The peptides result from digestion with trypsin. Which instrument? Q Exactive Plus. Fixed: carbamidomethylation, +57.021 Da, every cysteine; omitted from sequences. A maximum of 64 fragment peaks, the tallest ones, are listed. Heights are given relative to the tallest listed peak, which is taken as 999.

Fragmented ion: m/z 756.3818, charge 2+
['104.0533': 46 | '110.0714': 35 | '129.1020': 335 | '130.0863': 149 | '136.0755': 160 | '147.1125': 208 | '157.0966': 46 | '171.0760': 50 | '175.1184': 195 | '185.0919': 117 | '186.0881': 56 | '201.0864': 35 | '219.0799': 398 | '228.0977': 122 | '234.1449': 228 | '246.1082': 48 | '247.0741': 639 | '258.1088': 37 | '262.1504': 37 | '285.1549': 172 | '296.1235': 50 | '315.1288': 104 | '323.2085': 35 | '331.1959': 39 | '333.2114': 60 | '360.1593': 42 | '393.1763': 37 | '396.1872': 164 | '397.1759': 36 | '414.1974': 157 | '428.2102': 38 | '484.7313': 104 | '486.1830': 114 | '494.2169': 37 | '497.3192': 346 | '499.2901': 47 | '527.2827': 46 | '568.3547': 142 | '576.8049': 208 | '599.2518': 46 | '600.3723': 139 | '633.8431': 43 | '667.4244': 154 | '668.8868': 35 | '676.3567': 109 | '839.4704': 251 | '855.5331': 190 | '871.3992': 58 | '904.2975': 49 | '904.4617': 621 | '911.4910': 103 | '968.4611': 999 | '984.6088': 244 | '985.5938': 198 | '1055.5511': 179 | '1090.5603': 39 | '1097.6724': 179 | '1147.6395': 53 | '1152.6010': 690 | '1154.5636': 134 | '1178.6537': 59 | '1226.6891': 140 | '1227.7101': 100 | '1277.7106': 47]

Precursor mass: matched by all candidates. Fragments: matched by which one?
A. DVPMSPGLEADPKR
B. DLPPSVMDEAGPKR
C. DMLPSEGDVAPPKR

Choose C, DMLPSEGDVAPPKR.

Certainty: 99%
Peak assignments:
175.1184 y1
497.3192 y4
568.3547 y5
667.4244 y6
839.4704 y8
1055.5511 y10
1152.6010 y11
576.8049 y11(2+)
247.0741 b2
360.1593 b3
219.0799 a2
323.2085 int. PPK
486.1830 int. PSEGD
104.0533 imm(M)